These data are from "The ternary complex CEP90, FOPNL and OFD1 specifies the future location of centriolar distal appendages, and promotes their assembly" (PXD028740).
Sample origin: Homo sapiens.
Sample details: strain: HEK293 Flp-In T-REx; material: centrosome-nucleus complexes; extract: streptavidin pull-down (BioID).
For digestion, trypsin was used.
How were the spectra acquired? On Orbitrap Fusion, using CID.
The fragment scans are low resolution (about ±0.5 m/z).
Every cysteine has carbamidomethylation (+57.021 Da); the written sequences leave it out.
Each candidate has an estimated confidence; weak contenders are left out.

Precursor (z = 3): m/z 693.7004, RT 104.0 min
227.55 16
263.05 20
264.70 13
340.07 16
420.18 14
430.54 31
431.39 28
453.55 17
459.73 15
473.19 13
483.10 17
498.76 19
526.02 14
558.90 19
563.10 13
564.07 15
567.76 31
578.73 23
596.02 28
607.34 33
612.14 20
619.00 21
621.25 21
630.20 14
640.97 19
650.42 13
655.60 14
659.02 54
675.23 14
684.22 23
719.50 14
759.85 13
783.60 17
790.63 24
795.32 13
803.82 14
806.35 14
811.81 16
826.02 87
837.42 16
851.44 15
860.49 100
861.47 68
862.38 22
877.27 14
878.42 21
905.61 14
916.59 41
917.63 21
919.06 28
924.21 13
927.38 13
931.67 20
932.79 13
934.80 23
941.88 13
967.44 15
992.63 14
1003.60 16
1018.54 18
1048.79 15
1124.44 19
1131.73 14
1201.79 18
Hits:
#1 AEASAPGPGLLLAAPAAPYDAR | probable
Molecular formula: C93H147N25O29
Precursor error: -0.1 ppm
Bonds covered: 7 of 21
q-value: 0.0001
Protein: Chromobox protein homolog 6 (CBX6, O95503)
Residues: 250-271
Neutral mass: 2078.079 Da
Order not shown by the fragments: A1-A5, P6-L10, L12-A13, P18-R22
Annotated peaks:
227.55 16 ?
263.05 20 ?
264.70 13 ?
340.07 16 ?
420.18 14 ?
430.54 31 b5+
431.39 28 ?
453.55 17 ?
459.73 15 ?
473.19 13 ?
483.10 17 b11++
498.76 19 ?
526.02 14 ?
558.90 19 ?
563.10 13 ?
564.07 15 ?
567.76 31 ?
578.73 23 ?
596.02 28 ?
607.34 33 ?
612.14 20 ?
619.00 21 ?
621.25 21 y5+
630.20 14 ?
640.97 19 ?
650.42 13 ?
655.60 14 ?
659.02 54 b15++
675.23 14 ?
684.22 23 ?
719.50 14 ?
759.85 13 ?
783.60 17 ?
790.63 24 ?
795.32 13 ?
803.82 14 ?
806.35 14 ?
811.81 16 ?
826.02 87 ?
837.42 16 ?
851.44 15 b10+
860.49 100 y8+
861.47 68 y8+ M+1
862.38 22 ?
877.27 14 ?
878.42 21 ?
905.61 14 ?
916.59 41 ?
917.63 21 ?
919.06 28 ?
924.21 13 ?
927.38 13 ?
931.67 20 y9+
932.79 13 y9+ M+1
934.80 23 ?
941.88 13 ?
967.44 15 ?
992.63 14 ?
1003.60 16 ?
1018.54 18 ?
1048.79 15 ?
1124.44 19 ?
1131.73 14 ?
1201.79 18 ?